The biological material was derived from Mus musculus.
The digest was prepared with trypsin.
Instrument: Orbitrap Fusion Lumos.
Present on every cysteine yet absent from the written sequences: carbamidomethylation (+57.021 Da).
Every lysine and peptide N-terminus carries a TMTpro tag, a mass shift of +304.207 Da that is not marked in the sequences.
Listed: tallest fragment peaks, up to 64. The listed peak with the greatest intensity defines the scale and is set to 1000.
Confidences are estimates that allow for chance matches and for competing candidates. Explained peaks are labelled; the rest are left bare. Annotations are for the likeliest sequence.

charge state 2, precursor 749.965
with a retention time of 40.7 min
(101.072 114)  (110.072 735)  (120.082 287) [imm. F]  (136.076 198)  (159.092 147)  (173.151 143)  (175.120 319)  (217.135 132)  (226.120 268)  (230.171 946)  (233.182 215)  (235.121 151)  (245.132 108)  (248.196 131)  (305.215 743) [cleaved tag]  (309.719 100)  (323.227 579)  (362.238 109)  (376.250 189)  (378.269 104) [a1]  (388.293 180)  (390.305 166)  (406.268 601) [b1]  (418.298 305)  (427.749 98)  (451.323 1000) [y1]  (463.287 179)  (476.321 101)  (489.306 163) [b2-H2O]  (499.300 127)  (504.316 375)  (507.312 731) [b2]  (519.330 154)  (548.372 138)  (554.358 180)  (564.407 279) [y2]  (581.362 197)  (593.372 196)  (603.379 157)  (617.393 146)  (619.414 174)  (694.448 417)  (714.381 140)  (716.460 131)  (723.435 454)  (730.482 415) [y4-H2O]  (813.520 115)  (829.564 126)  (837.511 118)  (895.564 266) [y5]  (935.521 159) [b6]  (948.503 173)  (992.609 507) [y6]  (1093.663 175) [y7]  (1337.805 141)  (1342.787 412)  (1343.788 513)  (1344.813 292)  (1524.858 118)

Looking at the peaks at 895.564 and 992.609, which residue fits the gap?
Gap: 97.045 | Match: proline (P) | Residue mass: 97.053

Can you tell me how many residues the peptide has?
Its length is 8 residues.

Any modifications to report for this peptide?
None.

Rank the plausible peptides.
TTPFPSLK - 98%

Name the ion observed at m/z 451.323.
m/z 451.323 is identified as y1, representing the last residue (K), charge 1+.

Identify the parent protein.
MAP kinase-activating death domain protein (Madd, Q80U28), residues 876 to 883.